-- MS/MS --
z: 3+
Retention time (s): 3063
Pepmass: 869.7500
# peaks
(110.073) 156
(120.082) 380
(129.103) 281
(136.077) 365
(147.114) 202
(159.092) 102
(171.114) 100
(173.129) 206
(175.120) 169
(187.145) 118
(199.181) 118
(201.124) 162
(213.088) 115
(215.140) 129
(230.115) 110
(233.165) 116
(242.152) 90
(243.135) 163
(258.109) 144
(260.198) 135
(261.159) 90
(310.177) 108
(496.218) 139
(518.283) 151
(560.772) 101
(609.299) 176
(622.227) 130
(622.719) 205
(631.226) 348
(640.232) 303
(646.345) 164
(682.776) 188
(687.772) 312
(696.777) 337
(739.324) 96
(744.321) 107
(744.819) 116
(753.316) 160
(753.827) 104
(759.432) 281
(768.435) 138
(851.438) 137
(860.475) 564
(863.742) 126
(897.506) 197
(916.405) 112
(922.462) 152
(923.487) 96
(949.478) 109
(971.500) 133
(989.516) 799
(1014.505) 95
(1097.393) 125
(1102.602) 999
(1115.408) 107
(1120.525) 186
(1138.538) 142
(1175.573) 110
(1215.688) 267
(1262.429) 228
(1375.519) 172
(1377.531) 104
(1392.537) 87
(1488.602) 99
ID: QESTTDHMDSM(ox)LLLETLQEELK, 0.80; or QESTTDHM(ox)DSMLLLETLQEELK, 0.20
Localization is not certain.
Protein match: Small kinetochore-associated protein (KNSTRN, Q9Y448) | Location: 239-260 | Observed mass: 2606.228 Da
Interpreted peaks for the first candidate: 147.114 (y1), 260.198 (y2), 518.283 (y4), 646.345 (y5), 759.432 (y6), 860.475 (y7), 989.516 (y8), 1102.602 (y9), 1215.688 (y10), 1175.573 (y20 2+), 258.109 (b2), 640.232 (b11 2+), 1392.537 (b12), 696.777 (b12 2+), 753.316 (b13 2+), 129.103 (y1-H2O), 971.500 (y8-H2O), 1115.408 (b10-NH3), 1262.429 (b11-NH3), 631.226 (b11-H2O 2+), 1375.519 (b12-NH3), 687.772 (b12-H2O 2+), 1488.602 (b13-NH3), 744.321 (b13-H2O 2+), 916.405 (b16-NH3 2+), 230.115 (a2), 863.742 (parent-H2O 3+), 187.145 (internal-TL-CO), 215.140 (internal-TL), 242.152 (internal-LQ), 243.135 (internal-LE), 110.073 (immonium H), 744.819 (b13-H2O 2+ 13C)

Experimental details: Sample source (organism): Homo sapiens. Proteins were cut into peptides with trypsin. How were the ions fragmented? By HCD.